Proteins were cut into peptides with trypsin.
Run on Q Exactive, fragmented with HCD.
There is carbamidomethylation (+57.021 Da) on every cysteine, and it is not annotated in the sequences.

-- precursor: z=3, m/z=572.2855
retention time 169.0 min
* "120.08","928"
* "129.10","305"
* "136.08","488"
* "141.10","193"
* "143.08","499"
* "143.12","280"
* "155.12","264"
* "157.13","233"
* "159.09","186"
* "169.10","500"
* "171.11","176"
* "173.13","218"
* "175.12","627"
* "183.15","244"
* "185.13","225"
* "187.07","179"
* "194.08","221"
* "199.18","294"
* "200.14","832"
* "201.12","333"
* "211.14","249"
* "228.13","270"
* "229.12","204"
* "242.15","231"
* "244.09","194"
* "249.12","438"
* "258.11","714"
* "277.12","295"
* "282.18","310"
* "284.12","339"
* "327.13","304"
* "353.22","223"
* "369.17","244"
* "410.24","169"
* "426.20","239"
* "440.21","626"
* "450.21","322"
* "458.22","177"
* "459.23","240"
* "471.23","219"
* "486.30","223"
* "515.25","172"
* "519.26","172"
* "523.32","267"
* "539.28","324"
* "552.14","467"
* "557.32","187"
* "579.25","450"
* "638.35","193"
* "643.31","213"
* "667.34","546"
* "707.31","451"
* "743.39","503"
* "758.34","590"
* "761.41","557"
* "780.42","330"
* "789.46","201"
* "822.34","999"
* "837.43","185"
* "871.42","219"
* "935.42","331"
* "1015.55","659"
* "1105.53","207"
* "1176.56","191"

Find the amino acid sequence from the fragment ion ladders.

Given a precursor m/z of 572.2855 and a charge of 3+, the neutral mass equals 1713.835 Da.

Here is the y series, read from the C-terminus and starting from water plus a proton (19.018):
y1 175.12: +156.10 = R
y3 450.21: +275.09 = maybe M(+15.99) + Q; order not shown
y4 579.25: +129.04 = E
y5 707.31: +128.06 = Q
y6 822.34: +115.03 = D
y7 935.42: +113.08 = L/I
y9 1105.53: +170.11 = maybe A + V, or G + L/I; order not shown
y10 1176.56: +71.03 = A
MH+ - last y ion: 538.28 = a gap of unknown composition

b series | from N-terminus | start H+ (1.007):
b2 143.08: +142.07 = tentatively A + A
b3 258.11: +115.03 = D
b5 426.20: +168.09 = maybe A + P; order not shown
b6 539.28: +113.08 = L/I
b ion 667.34: +128.06 = maybe Q, or A + G; order not shown
b ion 780.42: +113.08 = L/I

Joining the ladders at b 667.34 and y 1105.53: 57.02 = G

These steps get as far as {142.07}D{168.09}LAGLLDQE{275.09}R, leaving the gaps open. Mass does not tell L from I, so L stands for either.

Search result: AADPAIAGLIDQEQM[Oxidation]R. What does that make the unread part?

Gap 142.07 -> AA (142.074)
Gap 168.09 -> PA (168.090)
Gap 275.09 -> QM[Oxidation] (275.094)
Peptide mass: 1713.836 Da (calculated).

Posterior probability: 0.99
Peak assignments:
ion	m/z
b2	143.08
y1	175.12
internal IAG	242.15
b3	258.11
internal PAI	282.18
internal ADP	284.12
internal PAIA	353.22
internal PAIAG	410.24
b5	426.20
y3	450.21
y4-CH4SO	515.25
internal PAIAGL	523.32
b6	539.28
y4	579.25
y5-CH4SO	643.31
b8	667.34
y5	707.31
y6-CH4SO	758.34
b9	780.42
y6	822.34
y7-CH4SO	871.42
y7	935.42
y9	1105.53
y10	1176.56